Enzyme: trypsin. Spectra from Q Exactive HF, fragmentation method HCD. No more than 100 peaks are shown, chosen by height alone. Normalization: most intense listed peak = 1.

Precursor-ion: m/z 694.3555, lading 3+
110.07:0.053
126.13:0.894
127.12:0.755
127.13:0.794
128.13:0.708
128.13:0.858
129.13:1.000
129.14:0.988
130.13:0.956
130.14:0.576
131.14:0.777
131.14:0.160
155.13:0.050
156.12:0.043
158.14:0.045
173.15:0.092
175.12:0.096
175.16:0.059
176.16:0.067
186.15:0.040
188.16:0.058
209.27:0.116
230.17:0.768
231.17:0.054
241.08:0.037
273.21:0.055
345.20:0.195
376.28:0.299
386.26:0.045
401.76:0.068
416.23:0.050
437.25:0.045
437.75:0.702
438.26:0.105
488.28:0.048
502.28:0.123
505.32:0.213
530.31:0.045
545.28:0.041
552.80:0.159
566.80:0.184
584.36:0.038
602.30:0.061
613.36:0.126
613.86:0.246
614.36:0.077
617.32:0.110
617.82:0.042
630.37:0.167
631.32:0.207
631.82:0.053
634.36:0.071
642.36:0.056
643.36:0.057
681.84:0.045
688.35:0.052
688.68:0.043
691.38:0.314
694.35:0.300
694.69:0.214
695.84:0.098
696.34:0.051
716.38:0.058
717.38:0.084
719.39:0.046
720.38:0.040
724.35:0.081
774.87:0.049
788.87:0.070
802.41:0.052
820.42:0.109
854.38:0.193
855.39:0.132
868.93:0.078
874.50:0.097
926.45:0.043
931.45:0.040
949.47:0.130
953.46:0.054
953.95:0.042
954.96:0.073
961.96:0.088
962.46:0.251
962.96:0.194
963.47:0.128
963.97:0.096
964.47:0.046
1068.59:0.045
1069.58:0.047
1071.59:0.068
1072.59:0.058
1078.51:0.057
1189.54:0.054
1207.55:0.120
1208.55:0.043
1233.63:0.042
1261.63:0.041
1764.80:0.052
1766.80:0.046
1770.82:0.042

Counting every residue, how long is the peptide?
A total of 12 residues.

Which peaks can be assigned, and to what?
129.13: reporter | 129.14: reporter | 130.13: reporter | 126.13: reporter | 128.13: reporter | 127.13: reporter | 131.14: reporter | 230.17: whole tag | 127.12: reporter | 128.13: reporter | 437.75: b4^2+ | 130.14: reporter | 691.38: y4 | 694.35: precursor^3+ | 376.28: y1 | 694.69: precursor^3+ isotope | 505.32: y2 | 631.32: b7^2+ | 345.20: b1 | 566.80: b6^2+ | 131.14: reporter | 949.47: y6 | 502.28: b5^2+ | 1207.55: y8 | 820.42: y5 | 438.26: b4^2+ isotope | 874.50: b4 | 724.35: b9^2+ | 868.93: y11^2+ | 634.36: y3 | 788.87: b10^2+ | 1078.51: y7 | 231.17: whole tag isotope | 1189.54: y8-18 | 631.82: b7^2+ isotope | 688.35: precursor-18^3+ | 802.41: y5-18 | 530.31: K[+229.1629]GD internal | 1208.55: y8 isotope | 688.68: precursor-18^3+ isotope | 1233.63: a7 | 1261.63: b7 | 931.45: y6-18

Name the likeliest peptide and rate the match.
[+229.1629]-DK[+229.1629]GDEEEEGEEK[+229.1629] - 99%

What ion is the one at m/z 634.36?
mz=634.36; ion=y3; description=the last 3 residues (EEK), charge 1+

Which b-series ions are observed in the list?
b1, b4, b5, b6, b7, b9 and b10.

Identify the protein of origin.
Calnexin (CANX, P27824), residues 536 to 547.

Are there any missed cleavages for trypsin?
Cleavage was missed after K2, for a total of 1.